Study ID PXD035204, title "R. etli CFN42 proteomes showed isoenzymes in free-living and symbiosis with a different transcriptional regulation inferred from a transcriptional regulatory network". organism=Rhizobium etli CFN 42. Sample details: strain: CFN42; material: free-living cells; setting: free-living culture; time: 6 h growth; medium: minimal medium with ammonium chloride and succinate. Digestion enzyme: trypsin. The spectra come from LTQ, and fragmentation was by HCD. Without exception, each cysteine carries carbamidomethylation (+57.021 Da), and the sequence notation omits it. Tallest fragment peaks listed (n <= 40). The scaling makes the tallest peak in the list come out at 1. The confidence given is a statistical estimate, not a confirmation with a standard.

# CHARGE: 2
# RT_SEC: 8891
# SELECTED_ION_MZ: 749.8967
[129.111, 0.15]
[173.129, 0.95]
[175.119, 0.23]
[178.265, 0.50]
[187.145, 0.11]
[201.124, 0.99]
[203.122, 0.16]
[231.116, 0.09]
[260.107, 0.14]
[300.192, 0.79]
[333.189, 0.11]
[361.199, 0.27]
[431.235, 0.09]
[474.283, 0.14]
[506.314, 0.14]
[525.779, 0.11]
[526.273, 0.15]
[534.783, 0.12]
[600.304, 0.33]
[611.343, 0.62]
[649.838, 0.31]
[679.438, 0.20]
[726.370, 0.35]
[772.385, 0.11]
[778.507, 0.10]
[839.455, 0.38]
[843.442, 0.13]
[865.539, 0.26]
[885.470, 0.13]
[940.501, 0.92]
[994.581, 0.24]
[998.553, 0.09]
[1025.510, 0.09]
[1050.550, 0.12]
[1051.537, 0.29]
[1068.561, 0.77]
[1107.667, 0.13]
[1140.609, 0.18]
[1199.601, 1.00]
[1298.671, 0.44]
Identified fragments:
  173.129 a2
  175.119 y1
  201.124 b2
  203.122 VM-28 internal
  231.116 VM internal
  260.107 MQ internal
  300.192 b3
  361.199 y2
  431.235 b4
  474.283 y3
  525.779 y8-18^2
  526.273 y8-17^2
  534.783 y8^2
  600.304 y9^2
  611.343 y4
  649.838 y10^2
  726.370 y5
  839.455 y6
  940.501 y7
  1025.510 b9
  1050.550 y8-18
  1051.537 y8-17
  1068.561 y8
  1199.601 y9
  1298.671 y10
Rank 1: SIVMQTLDHLWR
Confidence: 0.99
PTMs: none
Molecular formula: C67H107N19O18S
Explained intensity: 79%
Bonds covered: 10 of 11
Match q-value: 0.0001
Protein: Protein translocase subunit SecA (secA, Q2K3R7)
Species: Rhizobium etli
Stretches of unproven order: S1-I2